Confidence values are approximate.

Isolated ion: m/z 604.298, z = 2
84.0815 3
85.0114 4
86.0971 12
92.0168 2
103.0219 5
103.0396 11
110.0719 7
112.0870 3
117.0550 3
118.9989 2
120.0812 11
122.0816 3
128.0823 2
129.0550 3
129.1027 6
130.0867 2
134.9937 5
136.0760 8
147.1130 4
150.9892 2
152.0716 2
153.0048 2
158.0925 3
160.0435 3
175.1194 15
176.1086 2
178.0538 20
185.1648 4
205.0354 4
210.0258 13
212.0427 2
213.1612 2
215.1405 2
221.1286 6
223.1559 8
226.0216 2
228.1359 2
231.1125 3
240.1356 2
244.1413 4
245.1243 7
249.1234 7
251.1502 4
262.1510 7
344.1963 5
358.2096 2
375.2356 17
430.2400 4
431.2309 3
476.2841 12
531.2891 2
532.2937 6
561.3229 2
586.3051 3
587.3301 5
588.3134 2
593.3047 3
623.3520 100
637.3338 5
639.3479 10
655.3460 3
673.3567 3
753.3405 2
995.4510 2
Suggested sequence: LVNQC[Carbamidomethyl]YPTGR [high]
Chemical formula: C51H82N16O16S; Intensity explained: 14%; Bond coverage: 5 of 9; Species: Saccharomyces cerevisiae; Measured neutral mass: 1206.581 Da; Stretches of unproven order: L1-V2, N3-Q4, P7-G9
Annotated peaks:
175.1194	y1+
86.0971	imm L/I
136.0760	imm Y
430.2400	y4+
185.1648	a2+
112.0870	imm R-NH3
593.3047	y5+
158.0925	y1-NH3+
753.3405	y6+
995.4510	y8+
213.1612	b2+

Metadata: Organisms in this study: Chlamydomonas reinhardtii and Saccharomyces cerevisiae. Sample details: material: cell lysate; medium: full medium with 2% glucose; extract: GFP-Trap co-immunoprecipitation, on-bead tryptic digest. The digestion used trypsin. Spectra were acquired on Q Exactive HF. Processing: isotope clusters collapsed and converted to charge 1; other peaks left as measured.